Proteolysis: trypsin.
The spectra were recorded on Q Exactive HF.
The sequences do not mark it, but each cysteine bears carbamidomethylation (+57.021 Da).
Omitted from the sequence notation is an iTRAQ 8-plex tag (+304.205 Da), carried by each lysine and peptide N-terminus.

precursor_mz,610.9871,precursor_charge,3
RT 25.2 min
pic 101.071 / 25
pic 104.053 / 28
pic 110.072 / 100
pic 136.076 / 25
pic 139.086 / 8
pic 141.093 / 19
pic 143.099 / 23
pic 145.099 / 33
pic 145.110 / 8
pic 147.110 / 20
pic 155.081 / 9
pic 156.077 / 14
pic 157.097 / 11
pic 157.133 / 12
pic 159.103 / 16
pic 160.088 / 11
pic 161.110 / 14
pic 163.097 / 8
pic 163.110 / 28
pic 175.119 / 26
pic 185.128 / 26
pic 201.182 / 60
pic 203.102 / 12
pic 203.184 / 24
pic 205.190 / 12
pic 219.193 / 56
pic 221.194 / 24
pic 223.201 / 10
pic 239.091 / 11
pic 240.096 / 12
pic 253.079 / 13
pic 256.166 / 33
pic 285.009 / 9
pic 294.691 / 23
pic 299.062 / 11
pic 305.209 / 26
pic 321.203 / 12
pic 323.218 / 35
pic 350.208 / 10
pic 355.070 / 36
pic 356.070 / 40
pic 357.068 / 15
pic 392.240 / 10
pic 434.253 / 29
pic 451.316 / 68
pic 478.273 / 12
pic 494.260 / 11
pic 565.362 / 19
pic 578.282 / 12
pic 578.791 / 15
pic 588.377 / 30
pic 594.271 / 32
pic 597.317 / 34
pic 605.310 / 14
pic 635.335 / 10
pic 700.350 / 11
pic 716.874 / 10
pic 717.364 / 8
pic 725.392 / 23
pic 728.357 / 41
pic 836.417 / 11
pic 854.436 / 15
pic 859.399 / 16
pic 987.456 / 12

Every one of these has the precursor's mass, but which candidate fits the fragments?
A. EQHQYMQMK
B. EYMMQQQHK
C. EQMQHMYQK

The answer is B, EYMMQQQHK. Matches among the b and y ions: 3 for A, 8 for B and 3 for C.

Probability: 99%
Fragment assignments:
ion	m/z
Imm-Q	101.071
Imm-M	104.053
Imm-H	110.072
Imm-Y	136.076
y2++	294.691
y3-NH3++	350.208
b1	434.253
y1	451.316
y2	588.377
b2	597.317
precursor-NH3+++	605.310
b3	728.357
b4	859.399
b5	987.456